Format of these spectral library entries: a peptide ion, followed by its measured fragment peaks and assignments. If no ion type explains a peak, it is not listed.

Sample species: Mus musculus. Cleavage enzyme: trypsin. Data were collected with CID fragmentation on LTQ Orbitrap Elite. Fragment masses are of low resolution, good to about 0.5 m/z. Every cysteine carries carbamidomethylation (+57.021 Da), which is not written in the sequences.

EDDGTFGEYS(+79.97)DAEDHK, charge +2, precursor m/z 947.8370
m/z:1611.4 rel:3 ion:b14
m/z:1231.4 rel:3 ion:y10 M+1
m/z:1230.4 rel:9 ion:y10
m/z:1044.4 rel:6 ion:y8
m/z:898.9 rel:100 ion:prec-H3PO4++
m/z:882.1 rel:6 ion:y7 M+1
m/z:881.0 rel:28 ion:y7
m/z:834.4 rel:2 ion:b8-H2O M+1
m/z:833.2 rel:7 ion:b8-H2O
m/z:768.4 rel:32 ion:y13++
m/z:759.1 rel:4 ion:y13-H2O++
m/z:719.3 rel:5 ion:y13-H3PO4++
m/z:714.3 rel:5 ion:y6
m/z:599.2 rel:5 ion:y5
How sure: 0.98